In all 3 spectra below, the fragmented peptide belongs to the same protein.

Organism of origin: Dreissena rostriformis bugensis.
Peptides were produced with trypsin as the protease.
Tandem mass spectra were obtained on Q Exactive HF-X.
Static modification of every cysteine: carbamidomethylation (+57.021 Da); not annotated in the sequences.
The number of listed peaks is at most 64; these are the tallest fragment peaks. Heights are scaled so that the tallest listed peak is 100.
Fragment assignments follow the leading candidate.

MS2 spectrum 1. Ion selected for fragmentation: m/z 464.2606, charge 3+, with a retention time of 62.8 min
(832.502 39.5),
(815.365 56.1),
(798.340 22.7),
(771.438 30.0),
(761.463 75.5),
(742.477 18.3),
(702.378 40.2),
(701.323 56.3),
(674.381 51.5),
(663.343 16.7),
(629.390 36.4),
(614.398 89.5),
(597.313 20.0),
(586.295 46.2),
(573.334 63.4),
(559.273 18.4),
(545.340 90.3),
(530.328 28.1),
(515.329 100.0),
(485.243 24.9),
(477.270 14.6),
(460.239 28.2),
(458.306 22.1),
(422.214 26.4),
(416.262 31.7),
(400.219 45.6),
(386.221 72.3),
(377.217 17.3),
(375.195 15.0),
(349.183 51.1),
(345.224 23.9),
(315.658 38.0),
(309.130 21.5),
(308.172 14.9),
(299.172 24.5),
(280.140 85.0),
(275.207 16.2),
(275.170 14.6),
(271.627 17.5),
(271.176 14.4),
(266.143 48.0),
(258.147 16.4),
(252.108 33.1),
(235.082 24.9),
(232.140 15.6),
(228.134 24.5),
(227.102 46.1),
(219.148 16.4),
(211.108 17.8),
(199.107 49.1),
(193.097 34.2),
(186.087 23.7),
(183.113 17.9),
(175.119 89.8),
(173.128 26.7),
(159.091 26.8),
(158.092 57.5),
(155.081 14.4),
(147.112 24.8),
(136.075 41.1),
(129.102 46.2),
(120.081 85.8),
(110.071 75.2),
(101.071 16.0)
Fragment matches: 175.119 [y1+], 416.262 [y3+], 515.329 [y4+], 614.398 [y5+], 761.463 [y6+], 832.502 [y7+], 252.108 [b2+], 309.130 [b3+], 422.214 [b4+], 559.273 [b5+], 280.140 [b5++], 315.658 [b6++], 158.092 [y1-NH3+], 271.176 [y2-NH3+], 235.082 [b2-NH3+], 271.627 [b5-NH3++], 308.172 [internal HGI], 101.071 [immonium Q], 110.071 [immonium H], 120.081 [immonium F]
Call: NHGIHAFVVQIR - 99%

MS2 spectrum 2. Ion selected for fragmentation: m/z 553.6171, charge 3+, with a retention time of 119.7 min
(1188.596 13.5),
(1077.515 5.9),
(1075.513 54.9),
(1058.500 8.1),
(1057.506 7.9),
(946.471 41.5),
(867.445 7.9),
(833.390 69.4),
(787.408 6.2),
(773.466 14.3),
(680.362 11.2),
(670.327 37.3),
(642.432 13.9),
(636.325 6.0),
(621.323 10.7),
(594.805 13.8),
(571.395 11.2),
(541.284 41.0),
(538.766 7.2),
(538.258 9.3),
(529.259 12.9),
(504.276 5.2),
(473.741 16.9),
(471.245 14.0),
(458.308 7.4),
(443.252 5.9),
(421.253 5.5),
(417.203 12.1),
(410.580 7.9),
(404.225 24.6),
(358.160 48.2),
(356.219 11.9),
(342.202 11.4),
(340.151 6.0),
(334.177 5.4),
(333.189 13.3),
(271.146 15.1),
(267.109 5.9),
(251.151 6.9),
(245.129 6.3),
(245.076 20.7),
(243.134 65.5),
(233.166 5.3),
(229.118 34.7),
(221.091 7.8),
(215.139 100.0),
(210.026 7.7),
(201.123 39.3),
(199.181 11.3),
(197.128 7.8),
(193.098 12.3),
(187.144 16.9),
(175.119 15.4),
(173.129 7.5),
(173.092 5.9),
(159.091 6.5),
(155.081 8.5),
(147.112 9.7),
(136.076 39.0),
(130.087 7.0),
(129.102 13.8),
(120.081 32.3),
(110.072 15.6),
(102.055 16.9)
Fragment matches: 175.119 [y1+], 333.189 [y3+], 404.225 [y4+], 541.284 [y5+], 271.146 [y5++], 670.327 [y6+], 833.390 [y7+], 417.203 [y7++], 946.471 [y8+], 473.741 [y8++], 1075.513 [y9+], 538.258 [y9++], 1188.596 [y10+], 594.805 [y10++], 243.134 [b2+], 358.160 [b3+], 471.245 [b4+], 1057.506 [y9-H2O+], 1058.500 [y9-NH3+], 529.259 [y9-H2O++], 340.151 [b3-H2O+], 215.139 [a2+], 443.252 [a4+], 201.123 [internal DL-CO], 229.118 [internal DL], 245.076 [internal ED], 267.109 [internal EH], 342.202 [internal DLI], 356.219 [internal LIE], 102.055 [immonium E], 110.072 [immonium H], 136.076 [immonium Y]
Call: LEDLIELYEHAASR - 99%

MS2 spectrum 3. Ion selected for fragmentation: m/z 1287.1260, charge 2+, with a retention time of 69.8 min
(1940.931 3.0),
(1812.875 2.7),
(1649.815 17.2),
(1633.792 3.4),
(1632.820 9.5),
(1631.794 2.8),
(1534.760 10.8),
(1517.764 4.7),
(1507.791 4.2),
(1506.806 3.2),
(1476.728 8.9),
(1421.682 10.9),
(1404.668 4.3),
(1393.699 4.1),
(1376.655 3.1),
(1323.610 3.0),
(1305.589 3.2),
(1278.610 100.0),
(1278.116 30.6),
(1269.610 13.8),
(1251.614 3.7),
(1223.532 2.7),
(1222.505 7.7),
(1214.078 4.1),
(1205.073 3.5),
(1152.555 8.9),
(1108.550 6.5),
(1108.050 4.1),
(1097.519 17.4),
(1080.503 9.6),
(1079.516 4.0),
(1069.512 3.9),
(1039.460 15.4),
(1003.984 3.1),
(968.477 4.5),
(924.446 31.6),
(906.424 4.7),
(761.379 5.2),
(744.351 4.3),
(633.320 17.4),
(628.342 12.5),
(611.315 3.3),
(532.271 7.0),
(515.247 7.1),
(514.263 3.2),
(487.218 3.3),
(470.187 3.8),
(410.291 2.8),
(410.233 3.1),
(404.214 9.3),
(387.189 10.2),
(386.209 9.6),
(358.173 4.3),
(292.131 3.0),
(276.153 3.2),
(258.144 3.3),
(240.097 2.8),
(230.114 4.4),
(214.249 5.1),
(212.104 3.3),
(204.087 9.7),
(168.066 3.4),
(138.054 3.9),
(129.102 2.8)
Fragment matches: 276.153 [y2+], 404.214 [y3+], 532.271 [y4+], 633.320 [y5+], 761.379 [y6+], 924.446 [y7+], 1039.460 [y8+], 1152.555 [y9+], 1251.614 [y10+], 1476.728 [y12+], 1108.050 [y19++], 230.114 [b2+], 628.342 [b5+], 968.477 [b9+], 1097.519 [b10+], 1421.682 [b13+], 1534.760 [b14+], 1649.815 [b15+], 1812.875 [b16+], 1940.931 [b17+], 1214.078 [b21++], 129.102 [y1-H2O+], 258.144 [y2-H2O+], 386.209 [y3-H2O+], 387.189 [y3-NH3+], 514.263 [y4-H2O+], 515.247 [y4-NH3+], 744.351 [y6-NH3+], 906.424 [y7-H2O+], 212.104 [b2-H2O+], 611.315 [b5-NH3+], 1079.516 [b10-H2O+], 1080.503 [b10-NH3+], 1305.589 [b12-NH3+], 1404.668 [b13-NH3+], 1517.764 [b14-NH3+], 1631.794 [b15-H2O+], 1205.073 [b21-H2O++], 1393.699 [a13+], 1278.116 [p-H2O++], 1278.610 [p-NH3++], 292.131 [internal YQ], 358.173 [internal QTQ], 470.187 [internal PGGEE], 1108.550 [y19++ M+1]
Call: QTEIRPGGEEPQVIDYQTQQEK - 99%

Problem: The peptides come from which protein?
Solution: Acyl-coenzyme A oxidase (DPMN_183113, A0A9D4DHL7, Dreissena polymorpha).

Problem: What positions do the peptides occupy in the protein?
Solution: NHGIHAFVVQIR (227-238), QTEIRPGGEEPQVIDYQTQQEK (337-358), LEDLIELYEHAASR (499-512).

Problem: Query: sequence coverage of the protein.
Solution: The covered part amounts to 48 of 556 residues (9%).